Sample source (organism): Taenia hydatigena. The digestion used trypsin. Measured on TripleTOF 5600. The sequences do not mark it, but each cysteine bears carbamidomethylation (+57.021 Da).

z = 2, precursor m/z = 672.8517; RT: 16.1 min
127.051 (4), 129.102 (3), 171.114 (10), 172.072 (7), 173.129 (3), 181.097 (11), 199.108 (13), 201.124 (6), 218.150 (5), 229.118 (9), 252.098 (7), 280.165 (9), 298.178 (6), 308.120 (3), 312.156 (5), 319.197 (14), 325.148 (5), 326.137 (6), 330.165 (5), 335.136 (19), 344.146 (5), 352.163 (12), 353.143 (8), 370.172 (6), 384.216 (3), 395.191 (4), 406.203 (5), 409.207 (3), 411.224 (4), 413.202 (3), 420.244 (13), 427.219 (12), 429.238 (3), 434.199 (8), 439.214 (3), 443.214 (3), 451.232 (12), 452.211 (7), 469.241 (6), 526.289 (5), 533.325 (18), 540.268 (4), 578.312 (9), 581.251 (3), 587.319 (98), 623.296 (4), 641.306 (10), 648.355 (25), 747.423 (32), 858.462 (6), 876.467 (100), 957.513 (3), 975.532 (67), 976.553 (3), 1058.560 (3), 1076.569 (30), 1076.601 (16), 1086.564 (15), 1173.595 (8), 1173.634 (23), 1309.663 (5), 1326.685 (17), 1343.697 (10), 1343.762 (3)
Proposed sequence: GNPTVEVDLTTAK (confidence 99%)
Modifications: none
Chemical formula: C57H97N15O22
Precursor mass error: -3.3 ppm
Matched intensity: 75%
Cleavages seen: 9 of 12
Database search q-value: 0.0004
Identified fragments:
218.15  y2
319.20  y3
420.24  y4
533.33  y5
648.36  y6
747.42  y7
876.47  y8
975.53  y9
1173.63  y11
587.32  y11++
172.07  b2
370.17  b4
469.24  b5
129.10  y1-H2O
201.12  y2-NH3
858.46  y8-H2O
957.51  y9-H2O
1058.56  y10-H2O
578.31  y11-H2O++
252.10  b3-NH3
352.16  b4-H2O
353.14  b4-NH3
451.23  b5-H2O
452.21  b5-NH3
581.25  b6-NH3
171.11  internal PT-CO
181.10  internal PT-H2O
199.11  internal PT
229.12  internal VE
280.17  internal PTV-H2O
298.18  internal PTV
312.16  internal TVE-H2O
330.17  internal TVE
344.15  internal EVD
427.22  internal PTVE
443.21  internal VEVD
526.29  internal PTVEV